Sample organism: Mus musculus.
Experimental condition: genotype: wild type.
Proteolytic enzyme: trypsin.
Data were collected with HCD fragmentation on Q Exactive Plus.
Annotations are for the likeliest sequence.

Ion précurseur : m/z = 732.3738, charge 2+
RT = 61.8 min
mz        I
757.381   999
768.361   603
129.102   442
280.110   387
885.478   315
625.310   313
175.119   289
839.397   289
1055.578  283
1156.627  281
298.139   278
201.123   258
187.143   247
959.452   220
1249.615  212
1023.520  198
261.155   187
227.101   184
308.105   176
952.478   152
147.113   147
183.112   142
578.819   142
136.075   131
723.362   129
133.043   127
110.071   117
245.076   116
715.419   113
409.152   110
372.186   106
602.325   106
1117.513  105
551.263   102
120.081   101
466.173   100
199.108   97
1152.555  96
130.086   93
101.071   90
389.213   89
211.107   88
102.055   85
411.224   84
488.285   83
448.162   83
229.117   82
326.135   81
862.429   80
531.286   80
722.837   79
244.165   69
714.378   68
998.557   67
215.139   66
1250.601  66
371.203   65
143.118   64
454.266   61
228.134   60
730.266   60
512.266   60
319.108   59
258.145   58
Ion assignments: 175.119 y1 +R; 768.361 y6; 839.397 y7 +A; 952.478 y8 +L; 1023.520 y9 +A; 1152.555 y10 +E; 1249.615 y11 +P; 625.310 y11^2; 215.139 b2 +TL; 512.266 b5 +PEA; 187.143 a2; 723.362 precursor-18^2; 298.139 internal-PEA; 411.224 internal-LPEA; 102.055 Imm-E; 110.071 Imm-H
Peptide: TLPEALAPHETER
Reliability: highly likely, 90%
Lower-ranked matches: nothing close
Modifications: none
Precursor mass error: -5.8 ppm
Bond coverage: 7 of 12
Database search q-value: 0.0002
Protein match: NAD-dependent protein deacylase sirtuin-5, mitochondrial (Sirt5, Q8K2C6)
Residues: 296-308
Precursor neutral mass: 1462.733 Da